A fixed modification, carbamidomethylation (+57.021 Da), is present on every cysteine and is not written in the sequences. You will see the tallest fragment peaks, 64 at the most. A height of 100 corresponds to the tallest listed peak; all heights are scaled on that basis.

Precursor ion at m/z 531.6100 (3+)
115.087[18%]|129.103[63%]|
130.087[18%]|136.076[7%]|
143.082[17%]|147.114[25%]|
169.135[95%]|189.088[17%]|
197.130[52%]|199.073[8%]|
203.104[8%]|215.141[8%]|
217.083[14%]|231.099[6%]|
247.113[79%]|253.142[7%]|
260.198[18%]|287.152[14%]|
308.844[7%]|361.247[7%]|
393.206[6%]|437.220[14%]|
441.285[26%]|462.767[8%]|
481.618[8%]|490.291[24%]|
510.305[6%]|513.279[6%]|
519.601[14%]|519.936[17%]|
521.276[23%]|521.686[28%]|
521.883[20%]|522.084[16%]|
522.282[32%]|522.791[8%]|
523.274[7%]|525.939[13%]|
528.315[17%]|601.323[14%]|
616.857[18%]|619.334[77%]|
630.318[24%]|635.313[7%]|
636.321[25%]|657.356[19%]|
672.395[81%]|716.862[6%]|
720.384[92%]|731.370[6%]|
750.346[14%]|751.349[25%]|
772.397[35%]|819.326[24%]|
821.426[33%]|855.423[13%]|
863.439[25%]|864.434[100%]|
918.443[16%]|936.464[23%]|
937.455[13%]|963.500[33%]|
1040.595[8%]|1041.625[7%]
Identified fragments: 147.114 [y1 +K] | 260.198 [y2 +L] | 361.247 [y3 +T] | 490.291 [y4 +E] | 619.334 [y5 +E] | 720.384 [y6 +T] | 821.426 [y7 +T] | 936.464 [y8 +D] | 143.082 [b1 +(carb)-V] | 441.285 [b4 +KGL] | 528.315 [b5 +S] | 657.356 [b6 +E] | 772.397 [b7 +D] | 437.220 [b8 2+ +T] | 129.103 [y1-H2O] | 130.087 [y1-NH3] | 601.323 [y5-H2O] | 918.443 [y8-H2O] | 716.862 [y13-H2O 2+] | 510.305 [b5-H2O] | 855.423 [b8-H2O] | 115.087 [a1] | 525.939 [precursor-NH3 3+]
Putative peptide: (carb)-VKGLSEDTTEETLK
Chance of being right: 0.99
Lower-ranked matches: none
Modifications: carbamylation on the N-terminus
Molecular formula: C66H113N17O28
Theoretical neutral mass: 1591.7941 Da
Precursor error: +8.8 ppm
Matched intensity: 39%
Cleavages seen: 11 of 13
Observed mass: 1591.808 Da
Stretches of unproven order: K2-L4

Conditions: The sample was taken from Homo sapiens. Frag. method: HCD.